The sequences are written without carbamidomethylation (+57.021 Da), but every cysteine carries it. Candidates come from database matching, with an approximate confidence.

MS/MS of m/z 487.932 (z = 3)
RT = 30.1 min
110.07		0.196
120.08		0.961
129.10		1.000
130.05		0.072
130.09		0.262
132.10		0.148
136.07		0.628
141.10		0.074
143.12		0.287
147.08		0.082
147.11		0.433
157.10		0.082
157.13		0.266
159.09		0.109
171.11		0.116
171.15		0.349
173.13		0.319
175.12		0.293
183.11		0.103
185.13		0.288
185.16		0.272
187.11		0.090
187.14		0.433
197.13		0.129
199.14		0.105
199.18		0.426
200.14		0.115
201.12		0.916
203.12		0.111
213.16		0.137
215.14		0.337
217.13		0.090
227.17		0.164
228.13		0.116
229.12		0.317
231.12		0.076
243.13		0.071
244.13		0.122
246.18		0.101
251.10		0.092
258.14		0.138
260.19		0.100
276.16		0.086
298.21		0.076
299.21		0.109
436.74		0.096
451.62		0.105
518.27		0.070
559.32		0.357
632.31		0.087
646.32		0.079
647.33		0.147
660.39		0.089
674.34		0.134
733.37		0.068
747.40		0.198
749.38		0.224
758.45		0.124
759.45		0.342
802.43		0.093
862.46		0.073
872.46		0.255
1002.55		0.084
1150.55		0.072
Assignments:
- 147.11: y1+
- 276.16: y2+
- 647.33: y5+
- 872.46: y7+
- 436.74: y7++
- 518.27: y8++
- 1150.55: y9+
- 199.14: b2+
- 129.10: y1-H2O+
- 130.09: y1-NH3+
- 258.14: y2-H2O+
- 171.15: a2+
- 136.07: imm(Y)
Shortlist:
1. VVIDYPKLEEEK | very high
Modified residues: none; Theoretical neutral mass: 1460.7763 Da; Backbone bonds with an ion: 7 of 11; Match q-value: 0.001; Residues the ladder does not order: P6-K7, L8-E10

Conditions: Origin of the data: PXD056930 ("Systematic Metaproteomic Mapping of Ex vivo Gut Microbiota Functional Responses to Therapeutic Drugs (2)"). Sample details: organism: human gut metagenome; material: feces (ex vivo cultured gut microbiota). The peptides come from proteins digested with trypsin. The measurements used Orbitrap Exploris 480 as the mass spectrometer and HCD for fragmentation.